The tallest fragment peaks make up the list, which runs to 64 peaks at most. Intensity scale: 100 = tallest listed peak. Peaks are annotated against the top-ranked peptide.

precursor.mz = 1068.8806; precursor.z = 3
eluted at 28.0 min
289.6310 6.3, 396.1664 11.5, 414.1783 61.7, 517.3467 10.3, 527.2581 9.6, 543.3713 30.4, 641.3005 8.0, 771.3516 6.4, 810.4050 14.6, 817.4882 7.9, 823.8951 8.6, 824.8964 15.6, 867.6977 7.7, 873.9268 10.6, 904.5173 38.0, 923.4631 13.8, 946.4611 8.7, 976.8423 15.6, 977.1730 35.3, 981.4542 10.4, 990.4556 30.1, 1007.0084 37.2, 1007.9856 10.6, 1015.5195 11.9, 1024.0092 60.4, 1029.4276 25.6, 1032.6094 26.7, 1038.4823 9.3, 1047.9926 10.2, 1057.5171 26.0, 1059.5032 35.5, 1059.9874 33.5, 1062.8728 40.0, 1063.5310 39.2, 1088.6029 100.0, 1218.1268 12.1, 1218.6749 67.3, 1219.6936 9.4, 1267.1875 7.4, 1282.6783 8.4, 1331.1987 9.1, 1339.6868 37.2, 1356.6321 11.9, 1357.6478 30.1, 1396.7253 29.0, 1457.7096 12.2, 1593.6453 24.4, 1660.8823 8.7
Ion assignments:
y4: 517.3467
y7: 817.4882
y8: 904.5173
y9: 1032.6094
y10: 1218.6749
y19(2+): 1088.6029
y22(2+): 1218.1268
y23(2+): 1282.6783
y24(2+): 1339.6868
y26(3+): 976.8423
b3: 414.1783
b4: 527.2581
b5: 641.3005
b9: 1029.4276
b3-H2O: 396.1664
prec-H2O(3+): 1062.8728
y26(3+) iso1: 977.1730
Interpretation: EFHLNESGDPSSKSTEIKWKSGKDLTKR - 90%
Formula: C139H222N40O47
Calculated monoisotopic mass: 3203.6211 Da
Mass error: -0.4 ppm
Matched intensity: 47%
From protein: Protein SET (SET, Q01105)
Location: 155-182
Precursor neutral mass: 3203.620 Da

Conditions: Species of origin: Homo sapiens. Sample conditions: clinical group: rheumatoid arthritis; material: CD14+ monocytes; method: LC-MS/MS Q Exactive. The digesting enzyme was trypsin. Fragmented by HCD.